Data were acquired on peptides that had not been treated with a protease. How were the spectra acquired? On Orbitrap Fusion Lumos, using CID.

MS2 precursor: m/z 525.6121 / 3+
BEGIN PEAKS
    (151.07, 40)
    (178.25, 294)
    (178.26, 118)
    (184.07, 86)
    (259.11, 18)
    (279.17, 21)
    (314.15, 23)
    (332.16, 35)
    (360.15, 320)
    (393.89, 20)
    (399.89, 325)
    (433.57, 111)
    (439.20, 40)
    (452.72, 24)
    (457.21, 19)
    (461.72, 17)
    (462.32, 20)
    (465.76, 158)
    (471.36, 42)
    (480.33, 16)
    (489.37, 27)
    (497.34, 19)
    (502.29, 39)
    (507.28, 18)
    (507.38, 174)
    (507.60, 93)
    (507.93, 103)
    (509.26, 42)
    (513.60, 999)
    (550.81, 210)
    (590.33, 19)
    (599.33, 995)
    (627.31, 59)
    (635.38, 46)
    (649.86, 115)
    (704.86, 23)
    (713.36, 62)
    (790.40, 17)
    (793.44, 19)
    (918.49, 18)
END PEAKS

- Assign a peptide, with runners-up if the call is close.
  1. EFTPAVHASLDKFL [high, 99%]

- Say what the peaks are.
  b2-18 at 259.11, y2 at 279.17, b3-18 at 360.15, y11^3 at 399.89, y12^3 at 433.57, b4-18 at 457.21, b9-18^2 at 461.72, y8^2 at 465.76, y10^2 at 550.81, y11-18^2 at 590.33, y11^2 at 599.33, b6-18 at 627.31, y5 at 635.38, y12^2 at 649.86, b13-18^2 at 713.36, y7 at 793.44